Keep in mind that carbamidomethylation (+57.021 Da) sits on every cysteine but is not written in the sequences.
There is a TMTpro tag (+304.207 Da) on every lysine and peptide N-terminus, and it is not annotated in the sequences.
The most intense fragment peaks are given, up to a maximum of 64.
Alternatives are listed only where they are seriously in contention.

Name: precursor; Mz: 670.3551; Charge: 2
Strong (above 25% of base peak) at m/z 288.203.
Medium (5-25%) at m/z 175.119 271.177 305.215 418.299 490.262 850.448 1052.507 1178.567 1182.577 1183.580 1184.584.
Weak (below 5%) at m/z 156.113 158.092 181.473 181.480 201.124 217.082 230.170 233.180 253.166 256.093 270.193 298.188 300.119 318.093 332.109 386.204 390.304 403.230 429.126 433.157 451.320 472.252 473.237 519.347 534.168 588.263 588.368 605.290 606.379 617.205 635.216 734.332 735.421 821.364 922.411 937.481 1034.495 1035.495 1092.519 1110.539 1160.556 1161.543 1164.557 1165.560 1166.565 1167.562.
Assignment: LTSEDSDLR [0.99]
Molecular formula: C49[13C]7H95N13[15N]2O22; Precursor mass error: +0.4 ppm; Observed mass: 1338.696 Da; Residues whose order the peaks leave open: none
Fragment ions: 175.119 = y_1+, 288.203 = y_2+, 403.230 = y_3+, 490.262 = y_4+, 605.290 = y_5+, 734.332 = y_6+, 821.364 = y_7+, 922.411 = y_8+, 418.299 = b_1+, 519.347 = b_2+, 606.379 = b_3+, 735.421 = b_4+, 850.448 = b_5+, 937.481 = b_6+, 1052.507 = b_7+, 158.092 = y_1-NH3+, 270.193 = y_2-H2O+, 271.177 = y_2-NH3+, 386.204 = y_3-NH3+, 472.252 = y_4-H2O+, 473.237 = y_4-NH3+, 588.263 = y_5-NH3+, 588.368 = b_3-H2O+, 1034.495 = b_7-H2O+, 390.304 = a_1+, 217.082 = internal SE, 318.093 = internal DSD, 332.109 = internal SED, 433.157 = internal TSED, 305.215 = whole tag, 1035.495 = b_7-H2O+ 13C

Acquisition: The study's record names Homo sapiens and Mus musculus. Sample conditions: run type: fraction series; material: hippocampus; tmt channels: wild type and Crbn knockout mice (4 each); fraction: 7. Enzyme: trypsin. How were the spectra acquired? On Orbitrap Eclipse, using HCD.